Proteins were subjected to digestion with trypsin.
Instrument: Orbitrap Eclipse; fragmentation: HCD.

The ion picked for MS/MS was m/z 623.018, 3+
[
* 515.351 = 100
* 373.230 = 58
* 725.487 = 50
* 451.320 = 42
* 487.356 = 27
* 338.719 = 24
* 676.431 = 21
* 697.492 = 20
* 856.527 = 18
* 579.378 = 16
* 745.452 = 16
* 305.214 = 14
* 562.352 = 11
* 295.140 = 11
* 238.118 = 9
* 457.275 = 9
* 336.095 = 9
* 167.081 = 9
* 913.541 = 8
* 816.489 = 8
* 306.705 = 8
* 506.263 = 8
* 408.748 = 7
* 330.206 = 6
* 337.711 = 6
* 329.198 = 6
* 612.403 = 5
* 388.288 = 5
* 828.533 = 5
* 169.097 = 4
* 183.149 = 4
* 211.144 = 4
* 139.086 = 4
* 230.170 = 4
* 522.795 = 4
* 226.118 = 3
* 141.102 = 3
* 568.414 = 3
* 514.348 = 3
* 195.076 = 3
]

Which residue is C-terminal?
It is lysine (K).

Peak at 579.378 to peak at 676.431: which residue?
Peak-to-peak difference 97.053; matches proline (P), residue mass 97.053.

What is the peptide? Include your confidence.
(+304.21)-PIPIMPAS(+79.97)PQK(+304.21)
P(correct): 99%
Close rivals: -

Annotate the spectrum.
int. PA-CO 141.102, int. PA 169.097, int. IP-CO 183.149, int. IP 211.144, int. PQ 226.118, whole tag 305.214, y_3-NH3++ 330.206, int. PAS(+79.97) 336.095, y_3++ 338.719, y_4-H3PO4++ 373.230, y_5-H3PO4++ 408.748, y_1 451.320, y_6-H3PO4++ 457.275, a_2 487.356, y_6++ 506.263, b_2 515.351, y_7-H3PO4++ 522.795, y_2-NH3 562.352, y_2 579.378, b_3 612.403, y_3 676.431, a_4 697.492, b_4 725.487, y_4-H3PO4 745.452, y_5-H3PO4 816.489, a_5 828.533, b_5 856.527, y_6-H3PO4 913.541

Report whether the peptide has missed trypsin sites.
Zero.